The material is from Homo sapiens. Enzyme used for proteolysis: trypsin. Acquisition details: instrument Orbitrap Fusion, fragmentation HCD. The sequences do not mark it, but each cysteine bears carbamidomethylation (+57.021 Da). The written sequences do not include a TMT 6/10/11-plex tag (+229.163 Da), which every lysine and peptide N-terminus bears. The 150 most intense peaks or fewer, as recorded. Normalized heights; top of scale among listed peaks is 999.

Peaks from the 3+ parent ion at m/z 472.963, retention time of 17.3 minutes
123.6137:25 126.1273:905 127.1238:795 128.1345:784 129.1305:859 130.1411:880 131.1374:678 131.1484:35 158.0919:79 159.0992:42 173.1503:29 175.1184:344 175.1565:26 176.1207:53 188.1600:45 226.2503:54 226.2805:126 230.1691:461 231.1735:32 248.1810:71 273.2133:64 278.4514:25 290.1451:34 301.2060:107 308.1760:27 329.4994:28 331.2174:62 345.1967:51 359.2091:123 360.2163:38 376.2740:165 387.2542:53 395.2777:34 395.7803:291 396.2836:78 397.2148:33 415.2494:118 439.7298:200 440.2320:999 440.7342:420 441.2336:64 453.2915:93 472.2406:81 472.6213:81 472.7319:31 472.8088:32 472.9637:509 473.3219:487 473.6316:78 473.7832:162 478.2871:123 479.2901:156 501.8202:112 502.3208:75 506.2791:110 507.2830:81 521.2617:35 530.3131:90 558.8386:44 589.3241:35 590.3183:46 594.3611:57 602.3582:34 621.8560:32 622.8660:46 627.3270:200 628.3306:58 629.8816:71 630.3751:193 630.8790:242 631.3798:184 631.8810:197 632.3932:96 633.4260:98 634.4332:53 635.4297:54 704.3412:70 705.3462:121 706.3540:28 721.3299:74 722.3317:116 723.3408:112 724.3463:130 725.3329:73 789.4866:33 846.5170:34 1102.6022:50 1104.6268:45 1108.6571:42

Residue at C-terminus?
Lysine (K)

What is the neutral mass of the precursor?
1415.867 Da [(m/z − 1.00728) × 3].

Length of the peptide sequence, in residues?
7 amino acid residues.

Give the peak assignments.
y1 +K = 376.2740; y3²⁺ +GK = 395.7803; y4²⁺ +D = 453.2915; y5²⁺ +P = 501.8202; y6²⁺ +N = 558.8386; b1 +A = 301.2060; b2 +N = 415.2494; b4 +PD = 627.3270; a1 = 273.2133; a2 = 387.2542; p³⁺ = 472.9637; cleaved tag = 230.1691; tag reporter = 126.1273; tag reporter = 127.1238; tag reporter = 128.1345; tag reporter = 129.1305; tag reporter = 130.1411; tag reporter = 131.1374; tag reporter = 131.1484; cleaved tag+i = 231.1735; y3²⁺+i = 396.2836; y5²⁺+i = 502.3208; b4+i = 628.3306

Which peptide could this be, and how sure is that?
ANPDGKK (confident)

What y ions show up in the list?
y1, y3, y4, y5 and y6.

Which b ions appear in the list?
b1, b2 and b4.

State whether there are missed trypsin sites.
It contains 1, located after K6.